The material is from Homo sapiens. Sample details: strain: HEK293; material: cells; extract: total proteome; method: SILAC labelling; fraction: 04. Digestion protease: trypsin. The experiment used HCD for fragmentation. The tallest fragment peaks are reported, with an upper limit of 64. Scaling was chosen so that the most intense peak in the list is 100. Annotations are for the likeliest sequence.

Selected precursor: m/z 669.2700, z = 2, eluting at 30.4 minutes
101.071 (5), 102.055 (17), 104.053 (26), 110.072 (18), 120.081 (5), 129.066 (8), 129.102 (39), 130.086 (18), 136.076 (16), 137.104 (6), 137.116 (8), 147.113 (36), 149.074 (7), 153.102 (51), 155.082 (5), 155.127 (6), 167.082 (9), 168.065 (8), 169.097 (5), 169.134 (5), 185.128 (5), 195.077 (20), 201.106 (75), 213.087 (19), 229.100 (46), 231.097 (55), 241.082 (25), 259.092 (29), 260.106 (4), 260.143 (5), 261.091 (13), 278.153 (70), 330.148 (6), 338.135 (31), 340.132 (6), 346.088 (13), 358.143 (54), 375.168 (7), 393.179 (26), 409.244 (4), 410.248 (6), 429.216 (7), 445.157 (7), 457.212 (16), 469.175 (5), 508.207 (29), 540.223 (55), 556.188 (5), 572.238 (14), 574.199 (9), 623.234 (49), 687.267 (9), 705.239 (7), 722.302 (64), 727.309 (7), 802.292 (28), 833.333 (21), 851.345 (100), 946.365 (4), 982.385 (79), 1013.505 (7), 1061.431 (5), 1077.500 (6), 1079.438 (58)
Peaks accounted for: 102.055 -> a1, 104.053 -> immonium M, 129.102 -> y1-18, 130.086 -> y1-17, 147.113 -> y1, 201.106 -> PM-28 internal, 229.100 -> PM internal, 231.097 -> a2, 241.082 -> b2-18, 259.092 -> b2, 260.143 -> y2-18, 261.091 -> ME internal, 278.153 -> y2, 338.135 -> b3-18, 340.132 -> EPM-18 internal, 346.088 -> DDD internal, 358.143 -> EPM internal, 375.168 -> y3-18, 393.179 -> y3, 445.157 -> VDDD internal, 457.212 -> PMEV internal, 469.175 -> b4-18, 508.207 -> y4, 540.223 -> y9^2, 572.238 -> PMEVD internal, 623.234 -> y5, 687.267 -> PMEVDD internal, 722.302 -> y6, 833.333 -> y7-18, 851.345 -> y7, 982.385 -> y8, 1061.431 -> y9-18, 1079.438 -> y9
Assignment: EEPMEVDDDMK
Match confidence: probable
Mods: none | Theoretical neutral mass: 1336.5163 Da | Share of listed intensity explained: 78% | Bond coverage: 9 of 10 | Source protein: Nucleosome-remodeling factor subunit BPTF (BPTF, Q12830) | Location: 1139-1149 | Protein's organism: Homo sapiens | Measured neutral mass: 1336.525 Da | Order not fixed by the main ion series: none